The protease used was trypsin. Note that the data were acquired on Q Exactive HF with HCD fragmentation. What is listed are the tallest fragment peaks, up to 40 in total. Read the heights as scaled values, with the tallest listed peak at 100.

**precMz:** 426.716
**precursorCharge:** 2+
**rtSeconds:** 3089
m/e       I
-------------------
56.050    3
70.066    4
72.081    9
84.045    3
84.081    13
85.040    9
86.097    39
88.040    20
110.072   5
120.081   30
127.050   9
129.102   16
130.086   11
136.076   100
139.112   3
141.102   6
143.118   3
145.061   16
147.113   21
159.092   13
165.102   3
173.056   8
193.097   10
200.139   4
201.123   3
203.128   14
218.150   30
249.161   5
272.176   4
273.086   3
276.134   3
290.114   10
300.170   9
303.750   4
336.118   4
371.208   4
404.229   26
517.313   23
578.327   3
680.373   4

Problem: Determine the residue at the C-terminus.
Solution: Lysine, written K.

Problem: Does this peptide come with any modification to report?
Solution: Modifications to report: none.

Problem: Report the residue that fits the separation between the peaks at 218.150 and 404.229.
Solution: For a gap of 186.079, the match is tryptophan (W), with residue mass 186.079.

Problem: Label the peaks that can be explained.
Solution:
y1 +K 147.113
y2 +A 218.150
y3 +W 404.229
y4 +L 517.313
y5 +Y 680.373
b2 +DG 173.056
b3 +Y 336.118
y1-H2O 129.102
y1-NH3 130.086
y2-H2O 200.139
y2-NH3 201.123
a1 88.040
a2 145.061
internal LW-CO 272.176
internal LW 300.170
internal LWA 371.208
Imm-K-NH3 84.081
Imm-L/I 86.097
Imm-Y 136.076
Imm-W 159.092

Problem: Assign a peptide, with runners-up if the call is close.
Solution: DGYLWAK
Chance of being right: 99%

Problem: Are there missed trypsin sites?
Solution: No missed sites.

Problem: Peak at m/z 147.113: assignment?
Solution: The peak at m/z 147.113 comes from y1, that is, the last residue (K), charge 1+.

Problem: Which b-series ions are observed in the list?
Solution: b2 and b3.